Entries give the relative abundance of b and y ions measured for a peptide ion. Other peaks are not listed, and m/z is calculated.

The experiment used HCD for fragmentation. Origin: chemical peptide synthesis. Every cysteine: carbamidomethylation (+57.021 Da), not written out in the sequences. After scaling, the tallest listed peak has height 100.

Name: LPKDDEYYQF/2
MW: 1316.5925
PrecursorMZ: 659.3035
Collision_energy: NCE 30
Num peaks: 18
166.0863 44 y_1
211.1441 23 b_2
294.1448 30 y_2
339.2391 5 b_3
349.6714 1 b_6 2+
431.2031 12 b_7 2+
454.2660 4 b_4
457.2082 4 y_3
512.7347 8 b_8 2+
569.2930 7 b_5
576.7640 6 b_9 2+
602.7615 3 y_9 2+
698.3356 22 b_6
749.3141 6 y_5
861.3989 100 b_7
1024.4622 56 b_8
1152.5208 14 b_9
1204.5157 6 y_9

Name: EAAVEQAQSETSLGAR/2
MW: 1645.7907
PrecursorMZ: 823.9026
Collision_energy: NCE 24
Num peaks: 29
175.1190 11 y_1
201.0870 8 b_2
246.1561 7 y_2
272.1241 50 b_3
303.1775 50 y_3
371.1925 40 b_4
416.2616 17 y_4
500.2351 27 b_5
503.2936 28 y_5
574.2888 10 y_11 2+
604.3413 36 y_6
628.2937 26 b_6
638.8101 15 y_12 2+
688.3442 23 y_13 2+
699.3308 34 b_7
723.8628 22 y_14 2+
733.3839 28 y_7
820.4159 100 y_8
827.3893 22 b_8
914.4214 8 b_9
948.4745 94 y_9
1019.5116 99 y_10
1043.4640 6 b_10
1144.5117 7 b_11
1147.5702 78 y_11
1276.6128 94 y_12
1344.6278 3 b_13
1375.6812 10 y_13
1446.7183 3 y_14

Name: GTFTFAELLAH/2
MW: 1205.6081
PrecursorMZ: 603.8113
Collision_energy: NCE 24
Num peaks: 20
156.0768 18 y_1
159.0764 15 b_2
227.1139 25 y_2
306.1448 10 b_3
340.1979 22 y_3
400.7187 7 y_7 2+
407.1925 37 b_4
451.2425 8 y_8 2+
453.2820 20 y_4
524.7767 43 y_9 2+
554.2609 10 b_5
582.3246 37 y_5
625.2980 4 b_6
653.3617 100 y_6
754.3406 2 b_7
800.4301 86 y_7
867.4247 3 b_8
901.4778 57 y_8
980.5088 1 b_9
1048.5463 16 y_9

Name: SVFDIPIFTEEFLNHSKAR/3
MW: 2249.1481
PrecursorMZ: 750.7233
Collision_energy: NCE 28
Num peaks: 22
175.1190 2 y_1
187.1077 24 b_2
246.1561 1 y_2
334.1761 3 b_3
449.2031 17 b_4
461.2831 2 y_4
562.2871 3 b_5
598.3420 2 y_5
666.3387 2 y_11 2+
712.3849 3 y_6
739.8730 8 y_12 2+
796.4150 3 y_13 2+
825.4689 2 y_7
844.9414 100 y_14 2+
901.4834 10 y_15 2+
958.9969 12 y_16 2+
972.5374 2 y_8
1032.5311 37 y_17 2+
1101.5800 2 y_9
1230.6226 1 y_10
1331.6703 2 y_11
1478.7386 1 y_12

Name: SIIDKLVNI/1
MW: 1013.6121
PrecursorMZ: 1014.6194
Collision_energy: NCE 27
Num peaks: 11
201.1234 17 b_2
246.1448 3 y_2
314.2074 9 b_3
429.2344 18 b_4
557.3293 27 b_5
586.3923 12 y_5
670.4134 100 b_6
701.4192 13 y_6
769.4818 95 b_7
814.5033 6 y_7
883.5247 21 b_8

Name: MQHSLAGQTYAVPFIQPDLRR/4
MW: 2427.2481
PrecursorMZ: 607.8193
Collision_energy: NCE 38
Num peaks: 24
175.1190 37 y_1
222.6557 9 y_3 2+
328.6956 6 y_5 2+
381.2207 5 y_9 3+
392.7249 5 y_6 2+
397.1653 8 b_3
444.3041 7 y_3
449.2669 9 y_7 2+
484.1973 7 b_4
522.8011 11 y_8 2+
559.3311 3 y_4
571.3275 100 y_9 2+
597.2814 4 b_5
620.8617 11 y_10 2+
656.3839 31 y_5
668.3185 13 b_6
725.3399 7 b_7
737.9119 12 y_12 2+
766.4099 6 y_20 3+
784.4424 6 y_6
788.4357 8 y_13 2+
853.3985 7 b_8
916.4943 3 y_16 2+
954.4462 6 b_9

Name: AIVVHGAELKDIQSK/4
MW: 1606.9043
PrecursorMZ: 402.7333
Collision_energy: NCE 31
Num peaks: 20
147.1128 11 y_1
185.1284 17 b_2
234.1448 26 y_2
359.7083 9 y_6 2+
362.2034 11 y_3
409.2227 72 y_11 3+
416.2504 22 y_7 2+
442.2455 20 y_12 3+
475.2875 30 y_4
516.2902 5 y_9 2+
544.8010 39 y_10 2+
590.3144 53 y_5
613.3304 100 y_11 2+
662.8646 20 y_12 2+
712.3988 2 y_13 2+
718.4094 19 y_6
831.4935 9 y_7
960.5360 6 y_8
1031.5731 6 y_9
1088.5946 21 y_10